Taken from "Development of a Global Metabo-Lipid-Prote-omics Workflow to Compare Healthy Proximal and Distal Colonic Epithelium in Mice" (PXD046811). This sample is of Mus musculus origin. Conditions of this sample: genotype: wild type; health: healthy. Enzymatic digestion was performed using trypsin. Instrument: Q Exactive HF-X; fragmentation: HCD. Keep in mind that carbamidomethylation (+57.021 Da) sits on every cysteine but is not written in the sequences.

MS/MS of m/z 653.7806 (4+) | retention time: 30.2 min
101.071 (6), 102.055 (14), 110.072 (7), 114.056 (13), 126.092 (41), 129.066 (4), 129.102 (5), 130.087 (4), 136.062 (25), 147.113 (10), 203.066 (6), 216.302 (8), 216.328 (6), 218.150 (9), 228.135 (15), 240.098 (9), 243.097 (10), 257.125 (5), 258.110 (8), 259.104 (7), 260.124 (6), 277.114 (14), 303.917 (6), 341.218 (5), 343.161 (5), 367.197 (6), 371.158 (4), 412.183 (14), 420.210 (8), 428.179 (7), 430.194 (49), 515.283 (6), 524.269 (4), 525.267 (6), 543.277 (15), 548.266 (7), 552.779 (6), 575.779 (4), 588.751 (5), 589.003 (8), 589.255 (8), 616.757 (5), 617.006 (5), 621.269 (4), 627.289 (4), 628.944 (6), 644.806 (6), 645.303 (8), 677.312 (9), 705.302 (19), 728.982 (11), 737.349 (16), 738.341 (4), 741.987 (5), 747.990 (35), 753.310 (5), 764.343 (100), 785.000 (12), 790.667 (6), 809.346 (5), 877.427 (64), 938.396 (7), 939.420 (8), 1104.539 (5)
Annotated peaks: 147.11 [y1], 367.20 [y3], 737.35 [y7], 939.42 [y9], 589.26 [y11(2+)], 628.94 [y19(3+)], 705.30 [y22(3+)], 728.98 [y23(3+)], 747.99 [y24(3+)], 790.67 [y25(3+)], 114.06 [b1], 243.10 [b2], 371.16 [b3], 428.18 [b4], 938.40 [b20(2+)], 129.10 [y1-H2O], 130.09 [y1-NH3], 343.16 [a3], 257.13 [internal-QGA], 101.07 [imm(Q)], 102.06 [imm(E)], 110.07 [imm(H)]
Possible sequences:
1. (ac)-AEQGAGGDGHRGGDGATHSDPASDGYK, very likely, 90%
PTMs: acetylation on the N-terminus
Formula: C104H154N36O44
Mass error: +0.5 ppm
Intensity explained: 28%
Bond coverage: 11 of 26
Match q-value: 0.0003
Protein match: Ensconsin (Map7, O88735)
Residues: 2-28
Protein's organism: Mus musculus